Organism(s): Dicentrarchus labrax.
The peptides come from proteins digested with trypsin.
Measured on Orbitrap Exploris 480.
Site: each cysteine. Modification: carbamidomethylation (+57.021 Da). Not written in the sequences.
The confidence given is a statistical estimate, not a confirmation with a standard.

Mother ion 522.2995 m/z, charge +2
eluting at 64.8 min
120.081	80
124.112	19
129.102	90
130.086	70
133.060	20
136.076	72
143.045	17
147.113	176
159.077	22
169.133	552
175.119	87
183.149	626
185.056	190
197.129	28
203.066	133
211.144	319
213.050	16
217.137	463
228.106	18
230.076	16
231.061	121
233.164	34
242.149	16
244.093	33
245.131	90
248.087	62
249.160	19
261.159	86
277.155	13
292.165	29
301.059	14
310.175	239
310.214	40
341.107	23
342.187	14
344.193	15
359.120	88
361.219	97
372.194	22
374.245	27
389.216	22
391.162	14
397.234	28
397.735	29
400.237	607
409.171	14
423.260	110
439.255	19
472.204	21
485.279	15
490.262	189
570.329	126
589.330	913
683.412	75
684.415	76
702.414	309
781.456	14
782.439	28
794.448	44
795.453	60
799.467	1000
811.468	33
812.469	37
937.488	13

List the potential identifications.
LMPIVESVR (almost certain)

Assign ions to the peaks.
y1 175.12
y3 361.22
y4 490.26
y5 589.33
y6 702.41
y7 799.47
y7^2 400.24
b2 245.13
b3 342.19
y3-NH3 344.19
y7-H2O 781.46
y7-NH3 782.44
a2 217.14
int(PI-CO) 183.15
int(PI) 211.14
int(PIV) 310.21
int(PIVE) 439.26

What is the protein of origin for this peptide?
Apolipoprotein A-I (LOC127362115, A0A8P4GDQ8), residues 183 to 191.

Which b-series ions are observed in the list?
b2 and b3.

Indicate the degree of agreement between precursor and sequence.
Referenced to the computed m/z of 522.2995, the error is -0.1 ppm.